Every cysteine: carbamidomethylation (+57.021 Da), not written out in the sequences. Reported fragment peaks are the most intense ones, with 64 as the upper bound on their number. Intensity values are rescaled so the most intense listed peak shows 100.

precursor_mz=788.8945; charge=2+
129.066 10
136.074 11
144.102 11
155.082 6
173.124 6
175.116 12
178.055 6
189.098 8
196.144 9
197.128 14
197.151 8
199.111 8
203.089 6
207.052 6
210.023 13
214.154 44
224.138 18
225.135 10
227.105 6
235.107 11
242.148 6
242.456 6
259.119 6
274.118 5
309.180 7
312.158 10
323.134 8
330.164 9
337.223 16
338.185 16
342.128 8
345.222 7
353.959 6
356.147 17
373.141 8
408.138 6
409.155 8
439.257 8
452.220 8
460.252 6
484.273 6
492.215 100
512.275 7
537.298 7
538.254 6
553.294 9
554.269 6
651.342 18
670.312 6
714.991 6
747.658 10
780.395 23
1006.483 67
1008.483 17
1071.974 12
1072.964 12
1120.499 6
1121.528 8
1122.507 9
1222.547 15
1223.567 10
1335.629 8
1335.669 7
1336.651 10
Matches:
1. QIITDPEELAEYR (confident, 99%)
PTMs: none; Molecular formula: C69H109N17O25; Theoretical neutral mass: 1575.7781 Da; Matched intensity: 40%; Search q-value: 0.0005; Protein: Crooked neck protein (CHLRE_14g621000v5, A0A2K3CXZ4); Taxon: Chlamydomonas reinhardtii
Ions assigned:
129.066 10 unassigned
136.074 11 immonium Y
144.102 11 unassigned
155.082 6 unassigned
173.124 6 unassigned
175.116 12 y1
178.055 6 unassigned
189.098 8 unassigned
196.144 9 unassigned
197.128 14 unassigned
197.151 8 unassigned
199.111 8 unassigned
203.089 6 unassigned
207.052 6 unassigned
210.023 13 unassigned
214.154 44 a2
224.138 18 b2-H2O
225.135 10 unassigned
227.105 6 unassigned
235.107 11 unassigned
242.148 6 b2
242.456 6 unassigned
259.119 6 unassigned
274.118 5 unassigned
309.180 7 unassigned
312.158 10 unassigned
323.134 8 unassigned
330.164 9 internal ITD
337.223 16 b3-H2O
338.185 16 y2
342.128 8 internal DPE
345.222 7 unassigned
353.959 6 unassigned
356.147 17 unassigned
373.141 8 unassigned
408.138 6 unassigned
409.155 8 unassigned
439.257 8 b4-NH3
452.220 8 unassigned
460.252 6 unassigned
484.273 6 unassigned
492.215 100 unassigned
512.275 7 unassigned
537.298 7 unassigned
538.254 6 y4
553.294 9 b5-H2O
554.269 6 b5-NH3
651.342 18 y5
670.312 6 unassigned
714.991 6 unassigned
747.658 10 unassigned
780.395 23 y6
1006.483 67 y8
1008.483 17 unassigned
1071.974 12 unassigned
1072.964 12 unassigned
1120.499 6 unassigned
1121.528 8 y9
1122.507 9 unassigned
1222.547 15 y10
1223.567 10 unassigned
1335.629 8 y11
1335.669 7 unassigned
1336.651 10 unassigned

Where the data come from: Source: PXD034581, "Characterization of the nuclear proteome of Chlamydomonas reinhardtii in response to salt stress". Organism(s): Chlamydomonas reinhardtii. Experimental condition: strain: CC-503 cw92 mt+; material: cells; extract: nuclear proteins; medium: TAP medium; time: 24 h. Digestion of the proteins employed trypsin. Instrument = maXis.